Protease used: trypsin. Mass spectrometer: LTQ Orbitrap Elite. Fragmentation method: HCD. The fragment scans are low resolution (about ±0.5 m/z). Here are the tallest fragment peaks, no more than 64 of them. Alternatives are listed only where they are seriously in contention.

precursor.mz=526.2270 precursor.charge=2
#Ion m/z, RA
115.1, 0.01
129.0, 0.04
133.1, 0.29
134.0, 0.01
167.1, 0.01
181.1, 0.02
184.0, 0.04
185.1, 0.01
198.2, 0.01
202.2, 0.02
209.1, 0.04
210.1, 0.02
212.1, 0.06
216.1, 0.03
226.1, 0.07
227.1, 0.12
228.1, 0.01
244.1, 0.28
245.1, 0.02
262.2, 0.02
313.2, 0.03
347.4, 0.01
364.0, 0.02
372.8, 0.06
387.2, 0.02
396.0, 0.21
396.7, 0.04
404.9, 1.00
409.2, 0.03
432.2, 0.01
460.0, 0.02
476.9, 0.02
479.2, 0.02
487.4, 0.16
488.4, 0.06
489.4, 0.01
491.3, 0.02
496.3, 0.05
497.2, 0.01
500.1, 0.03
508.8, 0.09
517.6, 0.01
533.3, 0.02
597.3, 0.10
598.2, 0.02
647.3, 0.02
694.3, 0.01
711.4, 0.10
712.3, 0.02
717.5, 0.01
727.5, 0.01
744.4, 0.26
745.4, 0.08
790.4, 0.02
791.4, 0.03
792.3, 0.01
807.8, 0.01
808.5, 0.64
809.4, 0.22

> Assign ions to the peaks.
- y2, 262.2
- y3, 409.2
- y4, 496.3
- y5, 597.3
- y6, 711.4
- y7, 808.5
- y7^2, 404.9
- b2, 244.1
- y7-NH3, 791.4
- b2-H2O, 226.1
- b2-NH3, 227.1
- a2, 216.1
- a3, 313.2
- y4 13C, 497.2
- y5 13C, 598.2
- y6 13C, 712.3
- y7-NH3 13C, 792.3
- y7 13C, 809.4

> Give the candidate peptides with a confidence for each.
{"DQPNTSM(+15.99)SR": 0.99}

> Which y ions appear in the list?
y2, y3, y4, y5, y6 and y7.

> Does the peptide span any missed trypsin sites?
No.

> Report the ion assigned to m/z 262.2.
The signal at m/z 262.2 is annotated y2: the last 2 residues (SR), charge 1+.